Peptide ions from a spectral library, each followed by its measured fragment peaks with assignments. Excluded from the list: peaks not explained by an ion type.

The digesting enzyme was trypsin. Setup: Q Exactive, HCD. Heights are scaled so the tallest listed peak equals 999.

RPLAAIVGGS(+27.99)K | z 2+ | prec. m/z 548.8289
84.08/436 = K-17 immonium, 86.10/999 = L/I immonium, 112.09/251 = R-17 immonium, 129.10/545 = y1-18, 130.09/266 = y1-17,
147.11/421 = y1, 244.13/98 = y2-18, 262.14/160 = y2, 319.16/42 = y3, 376.18/359 = y4,
475.25/101 = y5, 509.32/97 = b5, 540.31/389 = precursor-17^2+, 594.40/39 = a6, 622.40/283 = b6,
693.48/145 = a7, 721.47/247 = b7, 835.52/153 = b9, 922.54/44 = y10-18, 940.55/107 = y10
P(correct): 90%

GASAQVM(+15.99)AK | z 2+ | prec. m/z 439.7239
72.08/193 = V immonium, 84.05/94 = Q-17 immonium, 84.08/185 = K-17 immonium, 101.07/999 = a2, 129.07/652 = b2,
129.10/315 = y1-18, 130.09/134 = y1-17, 131.08/349 = internal-AS-28, 141.07/61 = internal-AS-18, 147.11/276 = y1,
159.08/371 = internal-AS, 172.11/27 = internal-AQ-28, 198.09/230 = b3-18, 200.10/67 = internal-AQ, 216.10/260 = b3,
218.15/124 = y2, 269.12/210 = b4-18, 287.14/110 = b4, 296.66/128 = y5^2+, 301.19/23 = y3-64,
332.18/73 = y6^2+, 365.19/216 = y3, 366.69/157 = y7-18^2+, 375.69/52 = y7^2+, 386.20/22 = internal-SAQV,
400.26/88 = y4-64, 430.72/128 = precursor-18^2+, 464.25/422 = y4, 528.31/97 = y5-64, 575.29/211 = y5-17,
592.31/447 = y5, 599.35/77 = y6-64, 663.35/193 = y6, 686.38/167 = y7-64, 750.38/264 = y7
P(correct): 99%